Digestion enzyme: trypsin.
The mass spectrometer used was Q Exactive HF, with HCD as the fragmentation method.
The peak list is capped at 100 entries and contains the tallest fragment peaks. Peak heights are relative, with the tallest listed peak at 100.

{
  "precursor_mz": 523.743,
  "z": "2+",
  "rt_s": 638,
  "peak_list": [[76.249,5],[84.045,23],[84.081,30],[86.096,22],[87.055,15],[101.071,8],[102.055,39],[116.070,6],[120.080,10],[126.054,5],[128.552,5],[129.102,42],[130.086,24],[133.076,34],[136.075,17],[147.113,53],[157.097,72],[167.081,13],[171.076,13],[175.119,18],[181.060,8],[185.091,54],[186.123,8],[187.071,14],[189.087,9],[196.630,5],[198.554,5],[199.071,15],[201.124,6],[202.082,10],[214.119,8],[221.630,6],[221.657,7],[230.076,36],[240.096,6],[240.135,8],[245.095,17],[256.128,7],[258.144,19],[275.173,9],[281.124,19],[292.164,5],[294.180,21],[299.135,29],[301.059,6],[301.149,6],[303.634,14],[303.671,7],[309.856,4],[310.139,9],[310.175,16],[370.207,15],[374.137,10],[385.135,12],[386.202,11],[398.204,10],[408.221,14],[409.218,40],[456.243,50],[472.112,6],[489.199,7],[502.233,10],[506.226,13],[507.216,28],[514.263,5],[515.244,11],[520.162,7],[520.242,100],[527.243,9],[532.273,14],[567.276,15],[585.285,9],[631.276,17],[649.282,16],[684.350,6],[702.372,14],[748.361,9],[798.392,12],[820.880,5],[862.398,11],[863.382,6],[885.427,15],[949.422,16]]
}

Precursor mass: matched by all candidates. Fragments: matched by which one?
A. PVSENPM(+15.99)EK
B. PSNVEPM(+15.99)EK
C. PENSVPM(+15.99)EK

The answer is B. Series b and y, matched ions: 4 for A, 10 for B and 4 for C.

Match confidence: very strong, 98%
What each peak is:
- imm. E-H2O, 84.045
- imm. K-NH3, 84.081
- imm. N, 87.055
- imm. E, 102.055
- y1-H2O, 129.102
- y1-NH3, 130.086
- y1, 147.113
- a2, 157.097
- b2-H2O, 167.081
- b2, 185.091
- y2-H2O, 258.144
- b3-H2O, 281.124
- b3, 299.135
- int SNV, 301.149
- a4, 370.207
- int EPM(+15.99), 374.137
- b4, 398.204
- y4-CH4SO, 456.243
- y4-H2O, 502.233
- y4, 520.242
- b5, 527.243
- y5-CH4SO, 585.285
- y5-H2O, 631.276
- y5, 649.282
- y6-CH4SO, 684.350
- y6, 748.361
- y7-CH4SO, 798.392
- y7, 862.398
- y8-CH4SO, 885.427
- y8, 949.422